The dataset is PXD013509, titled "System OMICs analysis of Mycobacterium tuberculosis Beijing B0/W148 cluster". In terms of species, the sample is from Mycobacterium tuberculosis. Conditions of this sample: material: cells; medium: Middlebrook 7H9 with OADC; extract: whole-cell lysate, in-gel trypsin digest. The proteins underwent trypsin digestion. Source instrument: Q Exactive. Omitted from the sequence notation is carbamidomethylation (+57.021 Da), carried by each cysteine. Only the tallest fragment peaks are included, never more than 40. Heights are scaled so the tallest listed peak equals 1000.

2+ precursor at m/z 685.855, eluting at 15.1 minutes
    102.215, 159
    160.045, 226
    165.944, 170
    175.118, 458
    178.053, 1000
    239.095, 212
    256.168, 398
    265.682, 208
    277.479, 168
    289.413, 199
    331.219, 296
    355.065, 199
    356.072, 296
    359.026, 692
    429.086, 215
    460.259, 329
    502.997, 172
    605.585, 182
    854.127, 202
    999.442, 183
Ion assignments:
y1: 175.118
y2: 331.219
y3: 460.259
b3: 256.168
y9-NH3: 999.442
Rank 1: VGVVAESGPDERR - 90%
Elemental formula: C56H95N19O21 | Calculated mass: 1369.6950 Da | Matched intensity: 28% | Backbone bonds with an ion: 4 of 12 | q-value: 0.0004